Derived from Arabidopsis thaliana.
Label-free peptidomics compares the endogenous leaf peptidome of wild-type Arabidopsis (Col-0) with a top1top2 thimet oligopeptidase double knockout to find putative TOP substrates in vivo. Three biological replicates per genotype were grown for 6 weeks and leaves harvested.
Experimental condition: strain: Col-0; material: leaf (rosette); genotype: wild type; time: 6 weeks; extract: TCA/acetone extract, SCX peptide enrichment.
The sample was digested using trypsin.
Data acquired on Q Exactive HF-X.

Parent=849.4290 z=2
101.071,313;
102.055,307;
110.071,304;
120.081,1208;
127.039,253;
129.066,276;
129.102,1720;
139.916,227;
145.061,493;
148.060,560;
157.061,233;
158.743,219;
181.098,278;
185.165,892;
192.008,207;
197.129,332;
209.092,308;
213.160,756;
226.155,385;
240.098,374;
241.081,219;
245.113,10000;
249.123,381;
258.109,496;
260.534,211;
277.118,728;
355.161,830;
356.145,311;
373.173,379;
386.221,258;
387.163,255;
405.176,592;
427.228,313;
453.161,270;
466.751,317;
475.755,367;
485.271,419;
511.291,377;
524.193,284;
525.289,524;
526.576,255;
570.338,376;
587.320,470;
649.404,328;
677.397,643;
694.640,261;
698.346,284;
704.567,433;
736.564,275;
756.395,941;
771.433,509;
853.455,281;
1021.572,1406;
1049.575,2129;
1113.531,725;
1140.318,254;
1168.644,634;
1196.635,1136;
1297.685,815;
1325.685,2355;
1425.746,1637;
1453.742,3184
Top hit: LVNSREGPPVFEQPE - high
Calculated mass: 1696.8420 Da
Precursor error: +0.8 ppm
Matched intensity: 76%
Bonds covered: 10 of 14
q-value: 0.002
Measured neutral mass: 1696.843 Da
Order not shown by the fragments: L1-V2, N3-R5, E6-G7
What each peak is:
* 148.060 = y1
* 245.113 = y2
* 373.173 = y3
* 213.160 = b2
* 570.338 = b5
* 756.395 = b7
* 853.455 = b8
* 427.228 = b8^2
* 475.755 = b9^2
* 1049.575 = b10
* 525.289 = b10^2
* 1196.635 = b11
* 1325.685 = b12
* 1453.742 = b13
* 355.161 = y3-H2O
* 356.145 = y3-NH3
* 466.751 = b9-H2O^2
* 185.165 = a2
* 1021.572 = a10
* 1168.644 = a11
* 1297.685 = a12
* 1425.746 = a13
* 197.129 = int(PV)
* 240.098 = int(EQ-H2O)
* 249.123 = int(FE-CO)
* 258.109 = int(EQ)
* 277.118 = int(FE)
* 387.163 = int(FEQ-H2O)
* 405.176 = int(FEQ)
* 698.346 = int(PPVFEQ)
* 101.071 = imm. Q
* 102.055 = imm. E
* 120.081 = imm. F